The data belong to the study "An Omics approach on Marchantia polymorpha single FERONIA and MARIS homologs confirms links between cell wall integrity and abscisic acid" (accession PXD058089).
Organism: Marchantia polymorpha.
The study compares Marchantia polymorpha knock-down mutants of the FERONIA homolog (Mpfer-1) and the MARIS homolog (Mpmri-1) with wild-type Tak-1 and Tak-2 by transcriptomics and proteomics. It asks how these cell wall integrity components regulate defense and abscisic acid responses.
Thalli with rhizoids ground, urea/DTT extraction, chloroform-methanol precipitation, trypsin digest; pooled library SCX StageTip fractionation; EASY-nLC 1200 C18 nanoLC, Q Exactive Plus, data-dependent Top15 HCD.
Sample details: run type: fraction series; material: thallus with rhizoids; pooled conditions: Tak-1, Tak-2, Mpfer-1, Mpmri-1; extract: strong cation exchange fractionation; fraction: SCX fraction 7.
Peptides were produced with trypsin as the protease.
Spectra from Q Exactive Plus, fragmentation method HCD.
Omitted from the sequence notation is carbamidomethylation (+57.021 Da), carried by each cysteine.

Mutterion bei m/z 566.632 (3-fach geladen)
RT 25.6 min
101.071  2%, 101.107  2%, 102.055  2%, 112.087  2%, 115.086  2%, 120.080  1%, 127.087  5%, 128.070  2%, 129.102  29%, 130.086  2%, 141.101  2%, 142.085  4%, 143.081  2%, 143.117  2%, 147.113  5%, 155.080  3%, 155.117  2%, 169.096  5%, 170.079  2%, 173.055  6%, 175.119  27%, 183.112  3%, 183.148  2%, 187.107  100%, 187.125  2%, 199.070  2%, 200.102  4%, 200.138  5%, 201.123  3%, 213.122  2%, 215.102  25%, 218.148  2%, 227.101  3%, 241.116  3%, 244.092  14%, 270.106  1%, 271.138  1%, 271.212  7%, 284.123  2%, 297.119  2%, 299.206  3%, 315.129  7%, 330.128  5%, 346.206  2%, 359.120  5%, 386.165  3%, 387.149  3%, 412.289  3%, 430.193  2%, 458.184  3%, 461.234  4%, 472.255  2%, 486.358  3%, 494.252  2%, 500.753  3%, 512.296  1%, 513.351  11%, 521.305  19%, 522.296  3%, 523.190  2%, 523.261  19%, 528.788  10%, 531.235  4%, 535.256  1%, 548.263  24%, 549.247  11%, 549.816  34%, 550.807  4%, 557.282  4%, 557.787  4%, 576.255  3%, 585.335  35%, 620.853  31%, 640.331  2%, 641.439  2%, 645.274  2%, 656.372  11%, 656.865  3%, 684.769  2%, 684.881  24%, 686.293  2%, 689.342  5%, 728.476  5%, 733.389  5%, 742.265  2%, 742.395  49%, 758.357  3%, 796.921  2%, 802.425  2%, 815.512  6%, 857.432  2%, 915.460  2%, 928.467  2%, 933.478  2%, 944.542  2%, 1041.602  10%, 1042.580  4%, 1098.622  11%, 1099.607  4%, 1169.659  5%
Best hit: DVDGAAAGPESSKPIKR
Confidence: confident, 99%
Alternatives: none
Mods: none
Molecular formula: C71H120N22O26
Backbone bonds with an ion: 13 of 16
Residues the ladder does not order: D1-V2, P14-K16
Ion assignments: imm(K) at 101.107, imm(E) at 102.055, imm(R-NH3) at 112.087, internal AA-CO at 115.086, internal GP-CO at 127.087, internal AA at 143.081, internal GP at 155.080, internal DG at 173.055, y1 at 175.119, a2 at 187.107, internal GAA at 200.102, y3-NH3^2 at 200.138, b2 at 215.102, internal PE at 227.101, internal DGA at 244.092, internal GAAA at 271.138, internal GPE at 284.123, internal DGAA at 315.129, b3 at 330.128, b4 at 387.149, a5 at 430.193, b5 at 458.184, y9-H2O^2 at 512.296, y4 at 513.351, y9^2 at 521.305, y10^2 at 549.816, y11^2 at 585.335, y12^2 at 620.853, y5 at 641.439, y13^2 at 656.372, y14^2 at 684.881, b15-H2O^2 at 689.342, y6 at 728.476, y15-H2O^2 at 733.389, y15^2 at 742.395, y7 at 815.512, y8 at 944.542, y9 at 1041.602, y10 at 1098.622, y11 at 1169.659